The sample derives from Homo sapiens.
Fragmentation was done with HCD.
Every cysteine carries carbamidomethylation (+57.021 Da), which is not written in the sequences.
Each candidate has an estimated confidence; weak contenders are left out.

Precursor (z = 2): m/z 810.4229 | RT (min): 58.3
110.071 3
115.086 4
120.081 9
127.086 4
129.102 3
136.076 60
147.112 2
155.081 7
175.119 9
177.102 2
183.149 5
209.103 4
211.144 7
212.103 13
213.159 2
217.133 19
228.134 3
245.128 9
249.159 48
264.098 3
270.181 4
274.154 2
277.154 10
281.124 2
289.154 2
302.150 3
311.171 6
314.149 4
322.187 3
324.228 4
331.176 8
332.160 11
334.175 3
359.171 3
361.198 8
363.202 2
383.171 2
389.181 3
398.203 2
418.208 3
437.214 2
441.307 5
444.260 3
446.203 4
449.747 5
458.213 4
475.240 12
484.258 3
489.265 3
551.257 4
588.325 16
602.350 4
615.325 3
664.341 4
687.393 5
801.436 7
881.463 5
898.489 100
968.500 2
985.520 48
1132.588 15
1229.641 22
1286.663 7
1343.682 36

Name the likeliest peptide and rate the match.
YLGGPFSPNVLNWR, 99%

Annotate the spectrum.
  120.081 immonium F
  127.086 int(GP-CO)
  136.076 immonium Y
  155.081 int(GP)
  175.119 y_1
  212.103 int(PN)
  213.159 int(VL)
  217.133 int(PF-CO)
  228.134 int(LN)
  245.128 int(PF)
  249.159 a_2
  277.154 b_2
  302.150 int(GPF)
  311.171 int(PNV)
  314.149 int(PFS-H2O)
  332.160 int(PFS)
  334.175 b_3
  359.171 int(GGPF)
  361.198 y_2
  389.181 int(GPFS)
  398.203 int(SPNV)
  446.203 int(FSPN)
  449.747 y_7^2
  458.213 y_3-NH3
  475.240 y_3
  484.258 y_8-H2O^2
  588.325 y_4
  615.325 y_10^2
  687.393 y_5
  801.436 y_6
  881.463 y_7-NH3
  898.489 y_7
  968.500 y_8-NH3
  985.520 y_8
  1132.588 y_9
  1229.641 y_10
  1286.663 y_11
  1343.682 y_12

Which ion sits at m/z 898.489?
The signal at m/z 898.489 corresponds to y_7, namely the last 7 residues (PNVLNWR), charge 1+.

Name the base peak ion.
The peak at m/z 898.489 is assigned to y_7, which represents the last 7 residues (PNVLNWR), charge 1+.

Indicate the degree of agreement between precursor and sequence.
Error in ppm: +3.5 (calculated m/z 810.4201).